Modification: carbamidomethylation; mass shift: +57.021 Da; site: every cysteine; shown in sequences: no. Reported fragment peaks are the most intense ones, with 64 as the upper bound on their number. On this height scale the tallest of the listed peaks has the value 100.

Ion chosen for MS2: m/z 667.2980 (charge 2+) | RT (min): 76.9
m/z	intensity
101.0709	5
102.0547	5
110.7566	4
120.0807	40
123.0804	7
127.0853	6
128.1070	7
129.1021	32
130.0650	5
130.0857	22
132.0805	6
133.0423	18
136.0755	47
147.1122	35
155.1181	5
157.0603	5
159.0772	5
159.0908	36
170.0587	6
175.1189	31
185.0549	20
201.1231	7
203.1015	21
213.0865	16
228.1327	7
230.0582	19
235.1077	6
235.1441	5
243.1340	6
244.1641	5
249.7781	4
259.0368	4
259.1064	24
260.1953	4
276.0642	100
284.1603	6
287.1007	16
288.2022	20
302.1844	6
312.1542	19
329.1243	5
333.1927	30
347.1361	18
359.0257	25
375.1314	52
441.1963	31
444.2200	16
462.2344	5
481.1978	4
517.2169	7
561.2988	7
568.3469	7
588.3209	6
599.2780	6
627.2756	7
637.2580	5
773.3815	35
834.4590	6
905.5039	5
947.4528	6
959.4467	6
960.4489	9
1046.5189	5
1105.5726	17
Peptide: CDVWPDVEWK 99%
PTMs: only the fixed ones; Formula: C61H84N14O18S; Calculated monoisotopic mass: 1332.5809 Da; Mass error: +0.4 ppm; Source protein: peptidylprolyl isomerase (PHATRDRAFT_bd1648, B7S404); Protein positions: 168-177; Order not fixed by the main ion series: C1-D2, P5-D6
Annotated peaks: 102.0547 = imm. E; 129.1021 = y1-H2O; 130.0857 = y1-NH3; 133.0423 = a1; 147.1122 = y1; 159.0908 = imm. W; 276.0642 = b2; 312.1542 = internal PDV; 333.1927 = y2; 347.1361 = a3; 375.1314 = b3; 441.1963 = internal PDVE; 444.2200 = y3-H2O; 462.2344 = y3; 561.2988 = y4; 627.2756 = internal PDVEW; 773.3815 = y6; 959.4467 = y7

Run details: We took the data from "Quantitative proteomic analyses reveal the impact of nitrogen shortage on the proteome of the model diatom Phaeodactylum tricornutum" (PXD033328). Species of origin: Phaeodactylum tricornutum. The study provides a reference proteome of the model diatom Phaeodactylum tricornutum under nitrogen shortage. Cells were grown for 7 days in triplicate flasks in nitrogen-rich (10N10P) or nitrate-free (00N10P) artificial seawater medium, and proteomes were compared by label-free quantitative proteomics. Sample details: strain: Pt1 CCMP2561; material: cells; time: 7 days. Proteins were digested with trypsin. The spectra come from Q Exactive HF, and fragmentation was by HCD.